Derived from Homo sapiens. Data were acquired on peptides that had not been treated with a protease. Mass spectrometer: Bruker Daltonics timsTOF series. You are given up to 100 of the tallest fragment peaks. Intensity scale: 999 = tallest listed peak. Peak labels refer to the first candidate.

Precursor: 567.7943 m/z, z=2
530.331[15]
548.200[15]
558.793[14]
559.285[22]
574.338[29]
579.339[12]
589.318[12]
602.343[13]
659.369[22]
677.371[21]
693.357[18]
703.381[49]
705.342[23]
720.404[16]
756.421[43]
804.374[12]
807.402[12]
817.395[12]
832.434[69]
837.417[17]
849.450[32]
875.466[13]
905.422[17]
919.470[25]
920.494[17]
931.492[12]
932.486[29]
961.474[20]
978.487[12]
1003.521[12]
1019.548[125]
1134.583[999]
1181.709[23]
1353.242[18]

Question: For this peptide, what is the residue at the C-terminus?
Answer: Arginine, R.

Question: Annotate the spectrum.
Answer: 558.793 is p-H2O²⁺, 559.285 is p-NH3²⁺, 574.338 is y4-NH3, 703.381 is y5-NH3, 720.404 is y5, 804.374 is b7, 832.434 is y6-NH3, 849.450 is y6, 931.492 is y7-NH3, 1019.548 is y8, 1134.583 is p

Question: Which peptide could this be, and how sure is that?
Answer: DAVEEFLRR
Confidence: 0.99

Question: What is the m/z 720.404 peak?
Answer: The peak at m/z 720.404 is y5: the last 5 residues (EFLRR), charge 1+.

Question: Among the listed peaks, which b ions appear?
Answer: b7.

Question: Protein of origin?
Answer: Cytokine-like nuclear factor N-PAC (GLYR1, Q49A26), residues 84 to 92.